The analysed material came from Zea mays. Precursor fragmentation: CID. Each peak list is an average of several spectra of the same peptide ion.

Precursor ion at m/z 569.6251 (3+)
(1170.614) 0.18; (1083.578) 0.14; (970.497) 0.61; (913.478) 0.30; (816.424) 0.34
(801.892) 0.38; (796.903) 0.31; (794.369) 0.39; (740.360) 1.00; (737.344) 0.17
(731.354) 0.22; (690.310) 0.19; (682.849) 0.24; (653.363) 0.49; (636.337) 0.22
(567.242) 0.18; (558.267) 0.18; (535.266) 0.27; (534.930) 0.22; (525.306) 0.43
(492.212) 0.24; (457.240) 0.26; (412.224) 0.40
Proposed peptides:
- NLN[Deamidated]GHSIGPYQIHAGK (confidence 99%)
Calculated monoisotopic mass: 1705.8536 Da | Intensity explained: 77% | Backbone bonds with an ion: 11 of 15
Fragment matches: y(4) 412.224, y(5) 525.306, y(6) 653.363, y(7) 816.424, y(8) 913.478, y(8) 2+ 457.240, y(9) 970.497, y(10) 1083.578, y(11) 1170.614, y(13) 2+ 682.849, y(14) 2+ 740.360, y(15) 2+ 796.903, b(7) 737.344, b(8) 794.369, y(6)-NH3 636.337, y(14)-H2O 2+ 731.354